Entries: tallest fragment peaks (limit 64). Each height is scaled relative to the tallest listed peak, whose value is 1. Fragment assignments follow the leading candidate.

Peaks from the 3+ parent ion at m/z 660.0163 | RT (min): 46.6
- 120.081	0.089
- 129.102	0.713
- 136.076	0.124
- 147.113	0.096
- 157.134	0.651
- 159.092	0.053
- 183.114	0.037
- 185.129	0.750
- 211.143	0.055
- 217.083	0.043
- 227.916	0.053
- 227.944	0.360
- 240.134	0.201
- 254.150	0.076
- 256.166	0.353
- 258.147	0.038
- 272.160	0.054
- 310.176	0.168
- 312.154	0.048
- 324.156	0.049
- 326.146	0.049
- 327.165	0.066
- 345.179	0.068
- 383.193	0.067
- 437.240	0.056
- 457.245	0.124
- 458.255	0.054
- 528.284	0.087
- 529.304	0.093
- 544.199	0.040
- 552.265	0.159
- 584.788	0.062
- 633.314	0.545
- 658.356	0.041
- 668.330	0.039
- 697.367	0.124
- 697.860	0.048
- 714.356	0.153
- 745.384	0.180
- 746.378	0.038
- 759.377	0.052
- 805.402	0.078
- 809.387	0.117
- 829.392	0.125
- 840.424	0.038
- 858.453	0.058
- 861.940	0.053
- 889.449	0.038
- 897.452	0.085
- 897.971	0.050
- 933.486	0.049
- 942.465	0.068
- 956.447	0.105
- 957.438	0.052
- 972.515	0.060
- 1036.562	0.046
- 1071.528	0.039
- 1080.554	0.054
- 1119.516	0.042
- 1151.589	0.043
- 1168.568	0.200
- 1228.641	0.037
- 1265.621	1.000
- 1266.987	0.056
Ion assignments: y1 (147.113) | y2 (310.176) | y3 (457.245) | y4 (528.284) | y5 (714.356) | y6 (829.392) | y7 (942.465) | y8 (1071.528) | y9 (1168.568) | y9 2+ (584.788) | y10 (1265.621) | y10 2+ (633.314) | y11 2+ (697.367) | y13 2+ (805.402) | y14 2+ (861.940) | y15 2+ (897.452) | b2 (185.129) | b3 (256.166) | b10 (1036.562) | y1-H2O (129.102) | a2 (157.134) | SE internal (217.083) | EK-H2O internal (240.134) | ALS-H2O internal (254.150) | EK internal (258.147) | ALS internal (272.160) | PPE internal (324.156) | SEK-H2O internal (327.165) | SEK internal (345.179) | PPEI internal (437.240) | PPEID internal (552.265) | immonium F (120.081) | immonium Y (136.076) | immonium W (159.092)
Possible identities:
  LAALSEKPPEIDWAFYK [secure]
Mods: none
Elemental formula: C95H140N20O26
Theoretical neutral mass: 1977.0248 Da
Share of listed intensity explained: 76%
Backbone bonds with an ion: 14 of 16
Organism: Heterocephalus glaber

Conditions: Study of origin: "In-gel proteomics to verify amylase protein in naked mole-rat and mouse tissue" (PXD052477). The study covers Mus musculus and Heterocephalus glaber. Sample conditions: extract: in-gel tryptic digest. The proteins were cleaved with trypsin. Precursors were fragmented using HCD; instrument: Orbitrap Exploris 480.